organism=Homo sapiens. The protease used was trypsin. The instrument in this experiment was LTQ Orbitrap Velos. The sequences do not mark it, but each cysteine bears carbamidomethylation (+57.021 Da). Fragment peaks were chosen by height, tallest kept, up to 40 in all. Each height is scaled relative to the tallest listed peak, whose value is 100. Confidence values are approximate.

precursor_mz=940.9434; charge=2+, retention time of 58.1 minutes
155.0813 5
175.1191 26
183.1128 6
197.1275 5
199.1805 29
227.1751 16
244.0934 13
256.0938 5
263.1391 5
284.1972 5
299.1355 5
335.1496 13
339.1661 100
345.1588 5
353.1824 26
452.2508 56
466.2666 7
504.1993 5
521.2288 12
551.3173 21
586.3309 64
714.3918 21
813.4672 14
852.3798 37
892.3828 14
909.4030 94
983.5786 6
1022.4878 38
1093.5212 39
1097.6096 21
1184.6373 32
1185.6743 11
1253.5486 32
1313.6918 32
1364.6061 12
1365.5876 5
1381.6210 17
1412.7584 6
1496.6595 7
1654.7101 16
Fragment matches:
155.0813	GP internal
175.1191	y1
199.1805	a2
227.1751	b2
244.0934	DQ internal
284.1972	b3
335.1496	y2
345.1588	CAL internal
504.1993	y3-NH3
521.2288	y3
852.3798	y6
892.3828	y7-NH3
909.4030	y7
1022.4878	y8
1093.5212	y9
1253.5486	y10
1381.6210	y11
1654.7101	y14
Putative peptide: LLGTDQCALGPSFWCR
How sure: high
Modifications: only the fixed ones; Formula: C82H125N23O24S2; Calculated mass: 1879.8709 Da; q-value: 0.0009; Protein: Proactivator polypeptide-like 1 (PSAPL1, Q6NUJ1); Position in protein: 476-491